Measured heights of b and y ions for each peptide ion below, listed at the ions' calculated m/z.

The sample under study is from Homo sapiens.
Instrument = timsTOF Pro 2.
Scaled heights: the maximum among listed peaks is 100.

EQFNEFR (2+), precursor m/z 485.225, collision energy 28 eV
322.187 27 y2+
405.177 33 b3+
451.230 30 y3+
565.273 28 y4+
712.341 100 y5+
840.400 23 y6+

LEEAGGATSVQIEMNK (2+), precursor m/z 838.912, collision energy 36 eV
372.177 48 b3+
443.214 80 b4+
521.239 96 y4+
628.294 47 b7+
634.323 81 y5+
729.341 63 b8+
762.381 58 y6+
816.373 69 b9+
948.482 66 y8+
1049.530 56 y9+
1120.567 77 y10+
1177.588 100 y11+
1234.610 58 y12+
1434.689 63 y14+

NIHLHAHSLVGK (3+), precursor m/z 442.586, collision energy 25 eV
365.193 43 b3+
412.220 61 b7++
481.283 90 y9++
503.319 66 y5+
549.812 100 y10++
640.378 56 y6+
711.415 39 y7+
848.474 30 y8+

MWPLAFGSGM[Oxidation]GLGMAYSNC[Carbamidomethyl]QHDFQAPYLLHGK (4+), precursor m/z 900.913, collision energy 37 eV
318.127 39 b2+
341.193 46 y3+
528.264 36 b4+
567.361 44 y5+
599.301 69 b5+
746.369 42 b6+
803.391 19 b7+
827.477 55 y7+
890.423 37 b8+
898.515 5 y8+
947.444 49 b9+
1039.481 48 y17++
1075.000 42 y18++
1140.520 100 y19++
1151.501 58 b11+
1169.031 63 y20++
1173.641 21 y10+
1254.083 70 y22++
1452.647 40 b14+

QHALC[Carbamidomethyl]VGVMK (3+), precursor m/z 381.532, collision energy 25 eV
433.221 89 b8++
434.243 35 y4+
450.246 34 b4+
533.312 74 y5+
610.277 65 b5+
693.342 100 y6+
865.435 40 b8+
877.463 58 y8+

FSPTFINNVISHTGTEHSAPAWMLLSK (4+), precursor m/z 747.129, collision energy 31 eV
814.909 100 y15++
883.438 29 y16++
926.954 56 y17++
945.523 61 y8+
1016.560 90 y9+
1033.030 80 y19++
1090.052 63 y20++
1147.073 10 y21++
1277.150 68 y23++

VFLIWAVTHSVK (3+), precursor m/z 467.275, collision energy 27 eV
333.213 54 y3+
571.320 70 y5+
670.388 100 y6+
741.425 82 y7+
927.505 34 y8+